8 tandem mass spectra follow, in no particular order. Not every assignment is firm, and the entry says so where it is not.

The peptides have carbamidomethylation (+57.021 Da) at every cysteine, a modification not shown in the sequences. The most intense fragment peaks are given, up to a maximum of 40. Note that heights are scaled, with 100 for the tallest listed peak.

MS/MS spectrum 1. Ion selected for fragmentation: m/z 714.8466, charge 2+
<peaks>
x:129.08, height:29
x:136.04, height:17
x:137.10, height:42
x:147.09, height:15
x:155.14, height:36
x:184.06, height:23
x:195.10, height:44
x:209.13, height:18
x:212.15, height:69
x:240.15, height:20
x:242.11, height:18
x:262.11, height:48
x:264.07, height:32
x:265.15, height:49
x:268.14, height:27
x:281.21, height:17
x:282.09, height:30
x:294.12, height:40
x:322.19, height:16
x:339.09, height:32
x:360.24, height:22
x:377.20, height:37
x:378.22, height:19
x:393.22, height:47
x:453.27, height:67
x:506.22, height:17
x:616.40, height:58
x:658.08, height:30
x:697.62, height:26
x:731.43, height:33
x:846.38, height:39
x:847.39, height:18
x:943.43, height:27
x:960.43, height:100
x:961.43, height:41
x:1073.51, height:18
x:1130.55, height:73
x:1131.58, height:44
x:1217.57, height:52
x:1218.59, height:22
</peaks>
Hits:
  NPSGINDDYGQLK(+8.01) (0.99)
Molecular formula: C54[13C]6H93N15[15N]2O23
Calculated mass: 1427.6772 Da
Precursor mass error: +1.0 ppm
Protein: Nibrin (NBN, O60934)
Residues: 671-683
Taxon: Homo sapiens
Residues the ladder does not order: G10-Q11
Fragment assignments: y1 155.14; y2 268.14; y4 453.27; y5 616.40; y6 731.43; y7 846.38; y8 960.43; y9 1073.51; y10 1130.55; y11 1217.57; y12²⁺ 658.08; b2 212.15; y1-H2O 137.10; y8-NH3 943.43; b2-NH3 195.10; b3-H2O 281.21; b3-NH3 282.09; b4-NH3 339.09; a2 184.06; imm(Y) 136.04; y7 iso1 847.39; y8 iso1 961.43; y10 iso1 1131.58; y11 iso1 1218.59

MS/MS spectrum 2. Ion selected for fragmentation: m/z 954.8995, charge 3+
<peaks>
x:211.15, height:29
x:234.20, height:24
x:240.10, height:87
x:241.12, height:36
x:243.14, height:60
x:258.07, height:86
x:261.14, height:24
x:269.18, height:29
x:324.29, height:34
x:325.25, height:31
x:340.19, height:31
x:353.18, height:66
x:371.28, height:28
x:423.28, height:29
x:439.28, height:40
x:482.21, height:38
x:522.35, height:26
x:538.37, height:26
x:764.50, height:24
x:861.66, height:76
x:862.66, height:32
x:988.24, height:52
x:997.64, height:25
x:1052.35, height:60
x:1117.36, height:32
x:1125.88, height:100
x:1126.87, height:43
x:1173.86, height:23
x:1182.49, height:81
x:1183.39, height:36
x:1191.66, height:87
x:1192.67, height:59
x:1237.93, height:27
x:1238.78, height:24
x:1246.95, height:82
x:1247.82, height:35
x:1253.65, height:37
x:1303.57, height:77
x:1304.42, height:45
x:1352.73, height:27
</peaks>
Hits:
  EQLELFQNIR(+10.01)PLFINK(+8.01)PLIVVANK(+8.01) (0.99)
Molecular formula: C115[13C]18H218N26[15N]8O34
Calculated mass: 2861.6741 Da
Precursor mass error: +0.9 ppm
Protein: GTP-binding protein 4 (GTPBP4, Q9BZE4)
Residues: 267-290
Taxon: Homo sapiens
Residues the ladder does not order: E1-Q2, N8-N15, N23-K24
Fragment assignments: y2 269.18; y3 340.19; y4 439.28; y5 538.37; y7 764.50; y8 861.66; y9 997.64; y17²⁺ 988.24; y18²⁺ 1052.35; y19²⁺ 1125.88; y20²⁺ 1182.49; y21²⁺ 1246.95; y22²⁺ 1303.57; b2 258.07; b3 371.28; y21-H2O²⁺ 1237.93; b2-H2O 240.10; b3-H2O 353.18; b4-H2O 482.21; y8 iso1 862.66

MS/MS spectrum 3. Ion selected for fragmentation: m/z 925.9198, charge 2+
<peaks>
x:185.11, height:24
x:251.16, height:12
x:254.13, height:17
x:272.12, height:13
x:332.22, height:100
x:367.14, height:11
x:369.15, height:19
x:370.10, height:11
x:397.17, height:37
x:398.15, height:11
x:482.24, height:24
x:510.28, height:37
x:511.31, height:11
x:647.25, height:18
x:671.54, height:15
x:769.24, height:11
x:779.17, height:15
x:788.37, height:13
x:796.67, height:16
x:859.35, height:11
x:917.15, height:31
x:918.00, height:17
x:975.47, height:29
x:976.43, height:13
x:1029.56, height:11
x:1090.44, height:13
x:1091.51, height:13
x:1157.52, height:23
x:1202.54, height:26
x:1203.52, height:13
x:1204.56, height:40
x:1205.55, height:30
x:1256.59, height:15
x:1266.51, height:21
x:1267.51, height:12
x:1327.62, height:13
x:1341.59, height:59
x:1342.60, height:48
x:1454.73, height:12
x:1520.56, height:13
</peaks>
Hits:
  SGDHLHNDSQIEADFR(+10.01) (0.99)
Molecular formula: C70[13C]6H113N21[15N]4O29
Calculated mass: 1849.8219 Da
Precursor mass error: +1.7 ppm
Protein: DNA topoisomerase 1 (TOP1, P11387)
Residues: 2-17
Taxon: Homo sapiens
Residues the ladder does not order: S1-D3, S9-Q10, I11-D14
Fragment assignments: y1 185.11; y2 332.22; y8 975.47; y9 1090.44; y10 1204.56; y11 1341.59; y11²⁺ 671.54; y12 1454.73; y13²⁺ 796.67; b4 397.17; b5 510.28; b10 1091.51; b8-NH3 859.35; a4 369.15; a5 482.24; b6 or y5 647.25; precursor-H2O²⁺ 917.15; b4 iso1 398.15; b5 iso1 511.31; y8 iso1 976.43; y10 iso1 1205.55; y11 iso1 1342.60

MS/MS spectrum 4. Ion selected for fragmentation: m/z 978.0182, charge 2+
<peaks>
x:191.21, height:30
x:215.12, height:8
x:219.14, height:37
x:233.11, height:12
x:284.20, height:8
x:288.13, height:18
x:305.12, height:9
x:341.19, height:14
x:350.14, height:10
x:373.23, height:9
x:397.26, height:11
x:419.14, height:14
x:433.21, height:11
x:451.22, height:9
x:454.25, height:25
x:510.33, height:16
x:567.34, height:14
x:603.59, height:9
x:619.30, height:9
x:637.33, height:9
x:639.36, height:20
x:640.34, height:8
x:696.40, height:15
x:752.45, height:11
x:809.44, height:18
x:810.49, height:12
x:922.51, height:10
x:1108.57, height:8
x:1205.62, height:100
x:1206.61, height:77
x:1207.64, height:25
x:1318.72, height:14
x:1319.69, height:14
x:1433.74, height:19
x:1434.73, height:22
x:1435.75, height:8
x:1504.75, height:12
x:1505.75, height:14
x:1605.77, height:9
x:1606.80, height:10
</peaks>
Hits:
  AFMTADLPNELIELLEK(+8.01) (0.99)
Molecular formula: C82[13C]6H143N17[15N]2O28S
Calculated mass: 1954.0213 Da
Precursor mass error: +0.3 ppm
Residues the ladder does not order: A1-F2, N9-L11, E16-K17
Fragment assignments: y2 284.20; y3 397.26; y4 510.33; y5 639.36; y6 752.45; y9 1108.57; y10 1205.62; y10²⁺ 603.59; y11 1318.72; y12 1433.74; y13 1504.75; y14 1605.77; b2 219.14; b3 350.14; b4 451.22; b6 637.33; b4-H2O 433.21; b6-H2O 619.30; a2 191.21; y5 iso1 640.34; y10 iso1 1206.61; y11 iso1 1319.69; y14 iso1 1606.80

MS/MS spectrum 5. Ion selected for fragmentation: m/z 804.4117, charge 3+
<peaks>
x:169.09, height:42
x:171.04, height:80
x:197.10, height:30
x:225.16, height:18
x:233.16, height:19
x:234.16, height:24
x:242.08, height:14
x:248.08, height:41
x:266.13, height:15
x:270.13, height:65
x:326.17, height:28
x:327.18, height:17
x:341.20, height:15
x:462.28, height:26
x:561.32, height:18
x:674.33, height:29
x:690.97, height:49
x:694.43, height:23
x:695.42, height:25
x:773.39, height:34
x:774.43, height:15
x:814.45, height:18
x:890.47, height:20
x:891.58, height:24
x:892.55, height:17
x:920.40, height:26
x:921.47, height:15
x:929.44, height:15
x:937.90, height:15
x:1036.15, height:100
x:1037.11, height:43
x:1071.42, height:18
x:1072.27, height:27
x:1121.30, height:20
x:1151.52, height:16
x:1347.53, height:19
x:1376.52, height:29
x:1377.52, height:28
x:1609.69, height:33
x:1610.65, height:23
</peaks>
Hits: none found

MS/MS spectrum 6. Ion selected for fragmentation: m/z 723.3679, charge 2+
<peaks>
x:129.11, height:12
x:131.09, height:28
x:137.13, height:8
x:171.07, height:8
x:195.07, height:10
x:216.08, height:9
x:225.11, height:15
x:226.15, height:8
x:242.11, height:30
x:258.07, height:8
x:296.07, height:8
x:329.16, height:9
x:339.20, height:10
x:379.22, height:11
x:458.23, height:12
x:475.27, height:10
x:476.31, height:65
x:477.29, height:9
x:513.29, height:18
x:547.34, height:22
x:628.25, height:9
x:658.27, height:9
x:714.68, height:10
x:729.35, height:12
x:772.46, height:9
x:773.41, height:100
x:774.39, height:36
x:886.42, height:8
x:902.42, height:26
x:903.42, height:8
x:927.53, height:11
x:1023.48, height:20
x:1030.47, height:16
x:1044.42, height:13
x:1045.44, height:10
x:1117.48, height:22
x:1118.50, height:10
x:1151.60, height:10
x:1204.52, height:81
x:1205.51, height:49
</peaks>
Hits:
  LQSSQEPEAPPPR(+10.01) (0.99)
Molecular formula: C55[13C]6H98N14[15N]4O22
Calculated mass: 1444.7186 Da
Precursor mass error: +1.8 ppm
Protein: Melanoma-associated antigen D2 (MAGED2, Q9UNF1)
Residues: 262-274
Taxon: Homo sapiens
Residues the ladder does not order: L1-Q2, P7-E8, P11-R13
Fragment assignments: y3 379.22; y4 476.31; y5 547.34; y7 773.41; y8 902.42; y9 1030.47; y10 1117.48; y11 1204.52; b2 242.11; b3 329.16; y4-H2O 458.23; b2-NH3 225.11; y4 iso1 477.29; y7 iso1 774.39; y8 iso1 903.42; y10 iso1 1118.50; y11 iso1 1205.51

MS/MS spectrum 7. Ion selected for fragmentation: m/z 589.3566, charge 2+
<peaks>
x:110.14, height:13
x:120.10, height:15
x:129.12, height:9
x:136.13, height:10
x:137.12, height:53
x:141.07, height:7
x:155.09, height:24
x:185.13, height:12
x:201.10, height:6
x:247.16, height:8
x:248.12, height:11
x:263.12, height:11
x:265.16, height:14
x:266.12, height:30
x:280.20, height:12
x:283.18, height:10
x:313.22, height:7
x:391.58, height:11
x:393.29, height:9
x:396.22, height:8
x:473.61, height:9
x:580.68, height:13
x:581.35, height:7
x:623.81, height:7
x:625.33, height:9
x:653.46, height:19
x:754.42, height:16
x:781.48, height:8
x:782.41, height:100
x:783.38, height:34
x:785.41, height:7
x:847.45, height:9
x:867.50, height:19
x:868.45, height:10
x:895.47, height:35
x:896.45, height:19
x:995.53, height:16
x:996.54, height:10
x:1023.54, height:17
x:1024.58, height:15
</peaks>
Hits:
  IR(+10.01)LPYELQK(+8.01) (0.99)
Molecular formula: C42[13C]12H90N8[15N]6O14
Calculated mass: 1176.6986 Da
Precursor mass error: +0.1 ppm
Protein: Heat shock 70 kDa protein 4L (HSPA4L, O95757)
Residues: 85-93
Taxon: Homo sapiens
Residues the ladder does not order: I1-R2, P4-Y5
Fragment assignments: y1 155.09; y2 283.18; y3 396.22; y6 785.41; b2 280.20; b3 393.29; b5 653.46; b6 782.41; b7 895.47; b8 1023.54; y1-H2O 137.12; y2-H2O 265.16; y2-NH3 266.12; b2-NH3 263.12; a5 625.33; a6 754.42; a7 867.50; a8 995.53; imm(Y) 136.13; b6 iso1 783.38; b7 iso1 896.45

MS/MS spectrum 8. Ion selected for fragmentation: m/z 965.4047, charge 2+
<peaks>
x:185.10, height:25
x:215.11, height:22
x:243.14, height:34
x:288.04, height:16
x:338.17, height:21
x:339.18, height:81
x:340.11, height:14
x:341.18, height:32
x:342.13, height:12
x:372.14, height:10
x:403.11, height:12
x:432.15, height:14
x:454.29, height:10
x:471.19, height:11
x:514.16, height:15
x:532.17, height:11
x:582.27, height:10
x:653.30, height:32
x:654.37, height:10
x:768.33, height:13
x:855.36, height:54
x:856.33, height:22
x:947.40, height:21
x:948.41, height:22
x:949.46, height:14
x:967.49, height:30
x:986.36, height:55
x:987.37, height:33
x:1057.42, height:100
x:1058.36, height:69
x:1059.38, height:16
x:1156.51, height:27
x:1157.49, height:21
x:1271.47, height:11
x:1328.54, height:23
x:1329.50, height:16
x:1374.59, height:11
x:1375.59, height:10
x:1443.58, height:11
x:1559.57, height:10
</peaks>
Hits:
  LEEDDGDVAMSDAQDGPR(+10.01) (0.99)
Molecular formula: C69[13C]6H118N18[15N]4O35S
Calculated mass: 1928.7933 Da
Precursor mass error: +0.8 ppm
Protein: Nuclear RNA export factor 1 (NXF1, Q9UBU9)
Residues: 52-69
Taxon: Homo sapiens
Residues the ladder does not order: L1-E2, G16-P17
Fragment assignments: y1 185.10; y3 339.18; y4 454.29; y5 582.27; y6 653.30; y7 768.33; y8 855.36; y9 986.36; y10 1057.42; y11 1156.51; y12 1271.47; y13 1328.54; y14 1443.58; b2 243.14; b3 372.14; a2 215.11; y6 iso1 654.37; y8 iso1 856.33; y9 iso1 987.37; y10 iso1 1058.36; y11 iso1 1157.49; y13 iso1 1329.50

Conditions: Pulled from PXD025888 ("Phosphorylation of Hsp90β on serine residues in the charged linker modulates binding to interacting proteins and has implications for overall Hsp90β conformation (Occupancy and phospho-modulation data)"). The origin of the sample is Homo sapiens. Mass spectrometer used: Orbitrap Fusion. Low-resolution MS/MS; allow 0.5 m/z on fragment masses.